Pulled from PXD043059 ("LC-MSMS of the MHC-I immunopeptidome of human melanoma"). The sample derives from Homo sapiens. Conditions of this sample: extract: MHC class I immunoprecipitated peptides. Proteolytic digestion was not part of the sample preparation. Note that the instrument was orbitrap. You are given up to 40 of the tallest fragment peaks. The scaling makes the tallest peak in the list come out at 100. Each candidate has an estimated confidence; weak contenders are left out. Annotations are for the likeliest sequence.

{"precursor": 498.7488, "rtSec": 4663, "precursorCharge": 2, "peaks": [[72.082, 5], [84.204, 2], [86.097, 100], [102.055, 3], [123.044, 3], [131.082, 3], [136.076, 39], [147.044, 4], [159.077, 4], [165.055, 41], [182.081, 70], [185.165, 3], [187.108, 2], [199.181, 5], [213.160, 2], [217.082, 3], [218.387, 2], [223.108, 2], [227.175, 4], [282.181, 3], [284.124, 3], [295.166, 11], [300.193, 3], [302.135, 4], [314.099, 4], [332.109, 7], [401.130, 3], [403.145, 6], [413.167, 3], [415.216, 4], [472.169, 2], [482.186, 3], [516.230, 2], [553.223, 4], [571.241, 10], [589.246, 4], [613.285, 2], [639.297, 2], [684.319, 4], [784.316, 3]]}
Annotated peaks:
72.08: imm(V)
86.10: imm(L/I)
102.06: imm(E)
131.08: a2
136.08: imm(Y)
159.08: b2
182.08: y1
185.17: internal VL-CO
187.11: internal SV
199.18: internal LL-CO
213.16: internal VL
217.08: internal SE
227.18: internal LL
282.18: internal SVL-H2O
284.12: internal DSV-H2O
295.17: y2
300.19: internal SVL
302.14: internal DSV
314.10: internal SED-H2O
332.11: internal SED
403.15: b4
415.22: internal DSVL
472.17: b5-H2O
571.24: b6-H2O
589.25: b6
684.32: b7-H2O
Putative peptide: ASEDSVLLY
Probability correct: 0.99
Modifications: none
Chemical formula: C44H69N9O17
Error: +1.9 ppm
Backbone bonds with an ion: 5 of 8
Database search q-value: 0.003
From protein: Chromatin assembly factor 1 subunit B (CHAF1B, Q13112)
Residues: 322-330